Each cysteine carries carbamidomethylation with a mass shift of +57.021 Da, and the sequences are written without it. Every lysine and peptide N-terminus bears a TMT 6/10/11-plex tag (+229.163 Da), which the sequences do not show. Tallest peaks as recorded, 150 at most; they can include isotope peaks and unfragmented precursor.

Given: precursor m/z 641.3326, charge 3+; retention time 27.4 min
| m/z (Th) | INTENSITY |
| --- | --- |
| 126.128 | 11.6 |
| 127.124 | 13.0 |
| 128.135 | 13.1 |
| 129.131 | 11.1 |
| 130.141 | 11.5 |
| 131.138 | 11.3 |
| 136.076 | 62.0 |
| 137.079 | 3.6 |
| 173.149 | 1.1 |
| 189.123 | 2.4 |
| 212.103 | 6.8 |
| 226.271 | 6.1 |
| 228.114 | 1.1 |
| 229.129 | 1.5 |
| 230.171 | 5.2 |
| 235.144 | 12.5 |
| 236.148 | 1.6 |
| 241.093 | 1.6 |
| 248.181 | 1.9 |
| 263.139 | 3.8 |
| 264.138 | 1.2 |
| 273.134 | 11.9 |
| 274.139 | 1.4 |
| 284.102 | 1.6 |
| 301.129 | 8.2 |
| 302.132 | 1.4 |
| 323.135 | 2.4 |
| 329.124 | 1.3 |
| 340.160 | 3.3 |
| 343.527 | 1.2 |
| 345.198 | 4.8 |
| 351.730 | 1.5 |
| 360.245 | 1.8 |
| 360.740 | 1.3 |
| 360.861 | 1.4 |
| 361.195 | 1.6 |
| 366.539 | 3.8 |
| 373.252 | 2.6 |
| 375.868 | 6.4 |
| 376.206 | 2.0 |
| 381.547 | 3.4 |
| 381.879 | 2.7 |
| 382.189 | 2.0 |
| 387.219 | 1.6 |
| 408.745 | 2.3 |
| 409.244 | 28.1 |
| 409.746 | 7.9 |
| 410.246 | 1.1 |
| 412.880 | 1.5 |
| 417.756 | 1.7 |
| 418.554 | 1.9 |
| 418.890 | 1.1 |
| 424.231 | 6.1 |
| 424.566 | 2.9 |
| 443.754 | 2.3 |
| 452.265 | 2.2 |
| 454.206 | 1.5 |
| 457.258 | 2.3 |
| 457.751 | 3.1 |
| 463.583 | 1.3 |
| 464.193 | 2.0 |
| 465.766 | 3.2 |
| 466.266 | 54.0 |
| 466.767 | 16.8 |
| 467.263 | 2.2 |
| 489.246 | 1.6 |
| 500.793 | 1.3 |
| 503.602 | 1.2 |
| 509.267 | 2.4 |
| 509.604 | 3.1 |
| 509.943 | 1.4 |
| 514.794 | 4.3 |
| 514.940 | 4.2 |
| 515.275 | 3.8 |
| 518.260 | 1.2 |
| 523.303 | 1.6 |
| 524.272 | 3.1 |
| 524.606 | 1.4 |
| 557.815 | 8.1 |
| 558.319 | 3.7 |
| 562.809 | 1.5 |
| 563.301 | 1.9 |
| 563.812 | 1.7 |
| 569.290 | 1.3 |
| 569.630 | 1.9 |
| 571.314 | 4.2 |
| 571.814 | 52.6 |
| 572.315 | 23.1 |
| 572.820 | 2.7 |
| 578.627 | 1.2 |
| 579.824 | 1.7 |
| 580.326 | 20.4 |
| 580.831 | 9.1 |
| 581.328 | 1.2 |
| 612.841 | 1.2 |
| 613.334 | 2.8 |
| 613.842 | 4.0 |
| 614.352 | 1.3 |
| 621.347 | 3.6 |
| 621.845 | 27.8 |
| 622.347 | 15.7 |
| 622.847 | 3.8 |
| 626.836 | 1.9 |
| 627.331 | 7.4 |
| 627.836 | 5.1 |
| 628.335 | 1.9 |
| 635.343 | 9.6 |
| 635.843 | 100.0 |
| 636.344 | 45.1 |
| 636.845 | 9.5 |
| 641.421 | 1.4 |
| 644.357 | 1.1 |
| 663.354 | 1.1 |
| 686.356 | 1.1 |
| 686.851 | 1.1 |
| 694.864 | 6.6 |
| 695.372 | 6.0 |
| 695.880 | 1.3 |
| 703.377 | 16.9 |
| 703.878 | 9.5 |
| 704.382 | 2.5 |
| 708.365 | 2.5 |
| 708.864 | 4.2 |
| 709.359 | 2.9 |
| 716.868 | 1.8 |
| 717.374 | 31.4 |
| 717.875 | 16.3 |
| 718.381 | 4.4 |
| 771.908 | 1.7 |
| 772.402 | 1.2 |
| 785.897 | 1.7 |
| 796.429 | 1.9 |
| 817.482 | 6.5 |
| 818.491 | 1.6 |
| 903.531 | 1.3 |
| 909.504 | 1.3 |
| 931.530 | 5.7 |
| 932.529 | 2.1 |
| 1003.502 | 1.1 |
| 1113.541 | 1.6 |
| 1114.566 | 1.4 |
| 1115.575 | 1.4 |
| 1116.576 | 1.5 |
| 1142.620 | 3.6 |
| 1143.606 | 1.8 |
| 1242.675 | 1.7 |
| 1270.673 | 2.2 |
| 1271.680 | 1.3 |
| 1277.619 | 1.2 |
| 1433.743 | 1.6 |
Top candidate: DKDNPNQYHYVA
Estimated confidence: 99%
Elemental formula: C80[13C]8H130N20[15N]2O26
Calculated mass: 1920.9736 Da
Precursor error: +1.2 ppm
Share of listed intensity explained: 69%
Backbone bonds with an ion: 10 of 11
Species: Homo sapiens
Assignments: 126.128 reporter ion | 127.124 reporter ion | 128.135 reporter ion | 129.131 reporter ion | 130.141 reporter ion | 131.138 reporter ion | 136.076 imm Y | 137.079 imm Y M+1 | 189.123 y2 | 212.103 int NP | 230.171 tag ion | 235.144 int YV-CO | 236.148 int YV-CO M+1 | 263.139 int YV | 273.134 int YH-CO | 274.139 int YH-CO M+1 | 301.129 int YH | 302.132 int YH M+1 | 340.160 int PNQ | 345.198 b1 | 351.730 b2^2+ | 409.244 b3^2+ | 409.746 b3^2+ M+1 | 410.246 b3^2+ M+2 | 454.206 int NPNQ | 457.258 b4-H2O^2+ | 457.751 b4-NH3^2+ | 464.193 int YHY | 466.266 b4^2+ | 466.767 b4^2+ M+1 | 489.246 y4 | 514.794 b5^2+ | 562.809 b6-H2O^2+ | 563.301 b6-NH3^2+ | 571.814 b6^2+ | 572.315 b6^2+ M+1 | 572.820 b6^2+ M+2 | 626.836 b7-H2O^2+ | 627.331 b7-NH3^2+ | 627.836 b7-NH3^2+ M+1 | 628.335 b7-NH3^2+ M+2 | 635.843 b7^2+ | 636.344 b7^2+ M+1 | 636.845 b7^2+ M+2 | 708.365 b8-H2O^2+ | 708.864 b8-NH3^2+ | 709.359 b8-NH3^2+ M+1 | 717.374 b8^2+ | 717.875 b8^2+ M+1 | 718.381 b8^2+ M+2 | 785.897 b9^2+ | 817.482 b3 | 818.491 b3 M+1 | 903.531 a4 | 931.530 b4 | 932.529 b4 M+1 | 1142.620 b6 | 1270.673 b7 | 1271.680 b7 M+1 | 1433.743 b8

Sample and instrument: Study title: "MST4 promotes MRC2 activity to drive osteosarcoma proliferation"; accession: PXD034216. The biological material was derived from Homo sapiens. The sample: strain: SaOS-2; material: osteosarcoma cells; tmt mix: MST4 overexpression and empty vector control, three replicates each. Proteins were digested with trypsin. These are HCD spectra acquired on Orbitrap Fusion.